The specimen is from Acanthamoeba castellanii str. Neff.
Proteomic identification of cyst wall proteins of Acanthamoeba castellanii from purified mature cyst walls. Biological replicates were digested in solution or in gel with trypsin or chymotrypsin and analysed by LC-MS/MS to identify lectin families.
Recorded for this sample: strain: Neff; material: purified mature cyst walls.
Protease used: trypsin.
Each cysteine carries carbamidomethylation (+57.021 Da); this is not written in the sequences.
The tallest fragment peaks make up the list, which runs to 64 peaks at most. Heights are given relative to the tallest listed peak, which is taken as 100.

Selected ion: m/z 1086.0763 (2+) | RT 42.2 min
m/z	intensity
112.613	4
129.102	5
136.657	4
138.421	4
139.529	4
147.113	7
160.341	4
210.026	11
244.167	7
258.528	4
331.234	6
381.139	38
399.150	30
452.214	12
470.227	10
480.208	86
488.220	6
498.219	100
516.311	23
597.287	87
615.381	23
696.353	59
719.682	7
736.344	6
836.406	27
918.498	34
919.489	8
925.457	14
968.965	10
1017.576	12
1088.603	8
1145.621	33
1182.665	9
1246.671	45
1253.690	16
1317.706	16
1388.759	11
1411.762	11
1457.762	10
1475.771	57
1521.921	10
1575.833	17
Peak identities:
m/z 147.113: y1
m/z 331.234: y3
m/z 516.311: y5
m/z 615.381: y6
m/z 918.498: y9
m/z 1017.576: y10
m/z 1088.603: y11
m/z 1145.621: y12
m/z 1246.671: y13
m/z 1317.706: y14
m/z 1388.759: y15
m/z 1475.771: y16
m/z 399.150: b4
m/z 498.219: b5
m/z 597.287: b6
m/z 696.353: b7
m/z 925.457: b10
m/z 129.102: y1-H2O
m/z 1457.762: y16-H2O
m/z 381.139: b4-H2O
m/z 480.208: b5-H2O
m/z 836.406: b9-H2O
Sequence: [Gln->pyro-Glu]-QGETVVVSAATGAVGM[Oxidation]VVGQLAK
Reliability: high, 99%
Precursor error: +3.5 ppm
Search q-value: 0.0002
Protein: Oxidoreductase, zincbinding dehydrogenase superfamily protein (ACA1_315630, L8GYF9)
Protein positions: 155-177
Order not shown by the fragments: Q1-T4, G15-V17, G19-Q20, L21-A22